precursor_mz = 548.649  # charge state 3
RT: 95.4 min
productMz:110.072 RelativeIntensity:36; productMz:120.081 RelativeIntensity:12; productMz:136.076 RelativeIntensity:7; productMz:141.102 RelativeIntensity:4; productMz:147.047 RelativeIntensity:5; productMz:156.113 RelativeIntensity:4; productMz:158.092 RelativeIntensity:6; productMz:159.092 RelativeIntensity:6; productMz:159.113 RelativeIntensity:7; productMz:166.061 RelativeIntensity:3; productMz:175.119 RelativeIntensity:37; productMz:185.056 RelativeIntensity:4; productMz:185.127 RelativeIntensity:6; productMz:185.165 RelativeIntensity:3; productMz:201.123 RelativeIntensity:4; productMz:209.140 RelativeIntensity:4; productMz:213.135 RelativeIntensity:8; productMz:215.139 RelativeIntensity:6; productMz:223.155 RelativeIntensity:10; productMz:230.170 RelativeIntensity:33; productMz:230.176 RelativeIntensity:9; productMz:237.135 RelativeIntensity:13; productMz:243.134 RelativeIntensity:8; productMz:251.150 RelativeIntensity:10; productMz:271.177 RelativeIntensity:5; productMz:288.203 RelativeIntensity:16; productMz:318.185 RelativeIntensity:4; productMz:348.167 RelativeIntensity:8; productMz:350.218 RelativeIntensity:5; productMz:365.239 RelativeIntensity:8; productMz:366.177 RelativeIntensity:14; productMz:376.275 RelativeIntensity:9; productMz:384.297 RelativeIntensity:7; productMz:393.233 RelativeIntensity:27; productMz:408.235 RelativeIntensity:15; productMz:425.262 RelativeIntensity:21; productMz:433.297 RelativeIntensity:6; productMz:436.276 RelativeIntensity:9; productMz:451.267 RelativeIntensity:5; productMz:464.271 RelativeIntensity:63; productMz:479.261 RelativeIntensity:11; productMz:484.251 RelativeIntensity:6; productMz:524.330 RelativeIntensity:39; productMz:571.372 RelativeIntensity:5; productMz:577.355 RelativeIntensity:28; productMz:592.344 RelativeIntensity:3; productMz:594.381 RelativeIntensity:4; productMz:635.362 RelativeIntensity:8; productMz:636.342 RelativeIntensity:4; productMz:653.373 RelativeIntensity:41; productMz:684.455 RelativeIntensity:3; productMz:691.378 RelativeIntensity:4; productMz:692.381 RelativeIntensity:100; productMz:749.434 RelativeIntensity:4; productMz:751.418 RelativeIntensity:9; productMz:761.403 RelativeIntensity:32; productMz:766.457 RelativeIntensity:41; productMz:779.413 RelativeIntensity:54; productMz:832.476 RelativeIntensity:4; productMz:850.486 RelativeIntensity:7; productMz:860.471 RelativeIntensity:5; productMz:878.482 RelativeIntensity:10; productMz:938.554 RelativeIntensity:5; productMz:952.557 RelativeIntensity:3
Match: (tmt)-YAIDSVLEVHIR, 0.99
Molecular formula: C72[13C]4H123N18[15N]O21
Monoisotopic mass: 1642.9245 Da
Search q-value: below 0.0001
Stretches of unproven order: none
Assigned peaks: 110.072: imm. H | 136.076: imm. Y | 158.092: y1-NH3 | 175.119: y1 | 185.127: internal AI | 209.140: internal VH-CO | 213.135: y3 2+ | 215.139: internal LE-CO | 223.155: internal HI-CO | 230.170: intact tag | 237.135: internal VH | 243.134: internal LE | 251.150: internal HI | 271.177: y2-NH3 | 288.203: y2 | 318.185: y5-H2O 2+ | 348.167: internal EVH-H2O | 350.218: internal VHI | 365.239: a1 | 366.177: internal EVH | 393.233: b1 | 408.235: y3-NH3 | 425.262: y3 | 436.276: a2 | 464.271: b2 | 479.261: internal LEVH | 524.330: y4 | 577.355: b3 | 635.362: y5-H2O | 636.342: y5-NH3 | 653.373: y5 | 692.381: b4 | 749.434: y6-NH3 | 751.418: a5 | 761.403: b5-H2O | 766.457: y6 | 779.413: b5 | 850.486: a6 | 860.471: b6-H2O | 878.482: b6 | 952.557: y8

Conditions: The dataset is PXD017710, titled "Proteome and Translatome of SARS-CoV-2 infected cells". This sample is of Homo sapiens origin. Experimental condition: run type: fraction series; material: cells; fraction: 4. The proteins were cleaved with trypsin. Instrument used: Q Exactive HF. Fragmentation used: HCD.